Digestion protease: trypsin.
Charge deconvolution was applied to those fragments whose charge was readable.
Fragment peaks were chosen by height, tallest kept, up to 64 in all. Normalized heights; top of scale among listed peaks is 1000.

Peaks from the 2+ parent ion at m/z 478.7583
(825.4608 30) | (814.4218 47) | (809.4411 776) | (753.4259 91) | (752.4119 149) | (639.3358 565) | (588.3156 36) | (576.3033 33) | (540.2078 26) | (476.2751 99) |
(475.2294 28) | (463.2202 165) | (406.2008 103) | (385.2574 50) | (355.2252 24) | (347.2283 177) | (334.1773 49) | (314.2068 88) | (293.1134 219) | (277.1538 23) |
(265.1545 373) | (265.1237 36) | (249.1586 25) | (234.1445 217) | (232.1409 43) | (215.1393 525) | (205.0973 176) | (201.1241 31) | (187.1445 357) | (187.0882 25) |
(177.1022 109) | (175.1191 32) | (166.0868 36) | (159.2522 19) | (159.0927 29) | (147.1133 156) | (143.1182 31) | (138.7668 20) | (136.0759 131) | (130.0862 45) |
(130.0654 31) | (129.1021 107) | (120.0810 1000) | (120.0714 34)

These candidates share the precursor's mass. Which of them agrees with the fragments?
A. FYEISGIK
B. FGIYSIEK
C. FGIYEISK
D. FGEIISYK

It is C, FGIYEISK. Matched ions (b and y): 2 for A, 6 for B, 8 for C and 4 for D.

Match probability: 0.99
Fragment ions: 120.0810 = Imm-F, 129.1021 = y1-H2O, 130.0862 = y1-NH3, 136.0759 = Imm-Y, 147.1133 = y1, 177.1022 = a2, 187.0882 = b2-H2O, 201.1241 = internal IS, 205.0973 = b2, 234.1445 = y2, 249.1586 = internal IY-CO, 277.1538 = internal IY, 293.1134 = internal YE, 334.1773 = internal GIY, 347.2283 = y3, 406.2008 = internal IYE, 463.2202 = internal GIYE, 476.2751 = y4, 639.3358 = y5, 752.4119 = y6, 809.4411 = y7